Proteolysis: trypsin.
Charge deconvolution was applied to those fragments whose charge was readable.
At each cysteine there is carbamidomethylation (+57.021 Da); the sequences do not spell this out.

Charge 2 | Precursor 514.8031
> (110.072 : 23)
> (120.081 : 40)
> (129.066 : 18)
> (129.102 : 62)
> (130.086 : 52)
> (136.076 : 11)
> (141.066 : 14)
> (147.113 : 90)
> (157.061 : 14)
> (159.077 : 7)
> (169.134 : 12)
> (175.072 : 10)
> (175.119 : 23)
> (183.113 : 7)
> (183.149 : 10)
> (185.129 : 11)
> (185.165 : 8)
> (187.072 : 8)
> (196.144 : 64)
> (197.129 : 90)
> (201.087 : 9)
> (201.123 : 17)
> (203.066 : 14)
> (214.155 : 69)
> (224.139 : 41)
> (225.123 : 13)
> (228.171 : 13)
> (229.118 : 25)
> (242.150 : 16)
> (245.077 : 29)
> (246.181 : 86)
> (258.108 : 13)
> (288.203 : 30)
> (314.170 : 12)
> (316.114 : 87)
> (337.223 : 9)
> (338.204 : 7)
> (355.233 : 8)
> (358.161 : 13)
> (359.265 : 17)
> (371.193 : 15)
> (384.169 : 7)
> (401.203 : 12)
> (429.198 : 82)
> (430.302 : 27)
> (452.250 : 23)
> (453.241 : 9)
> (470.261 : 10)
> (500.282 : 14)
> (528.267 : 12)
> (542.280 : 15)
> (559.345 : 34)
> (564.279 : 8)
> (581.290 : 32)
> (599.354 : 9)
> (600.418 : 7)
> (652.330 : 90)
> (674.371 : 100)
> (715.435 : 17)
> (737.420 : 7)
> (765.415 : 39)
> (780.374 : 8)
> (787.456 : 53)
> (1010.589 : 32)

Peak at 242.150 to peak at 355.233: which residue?
The match is leucine or isoleucine (L/I): gap 113.083, residue mass 113.084.

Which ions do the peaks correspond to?
y(1) 147.113
y(2) 246.181
y(3) 359.265
y(4) 430.302
y(5) 559.345
y(6) 674.371
y(7) 787.456
b(2) 242.150
b(3) 355.233
b(4) 470.261
y(1)-H2O 129.102
y(1)-NH3 130.086
y(2)-H2O 228.171
b(2)-H2O 224.139
b(2)-NH3 225.123
b(3)-H2O 337.223
b(3)-NH3 338.204
b(4)-H2O 452.250
b(5)-H2O 581.290
b(6)-H2O 652.330
b(7)-H2O 765.415
a(2) 214.155
AI internal 185.129
EA internal 201.087
ID-CO internal 201.123
ID internal 229.118
DE internal 245.077
EAI internal 314.170
DEA internal 316.114
IDE internal 358.161
IDEA internal 429.198

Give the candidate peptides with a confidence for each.
QLIDEAIVK, secure, 99%

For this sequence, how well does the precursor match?
The calculated m/z comes out at 514.8030, for an error of +0.3 ppm.

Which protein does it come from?
serine--tRNA ligase (SFRICE_019475, A0A2H1WKB7, Spodoptera frugiperda), residues 110 to 118 (not unique: other genes encoding it, 1).

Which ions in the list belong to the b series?
b2, b3 and b4.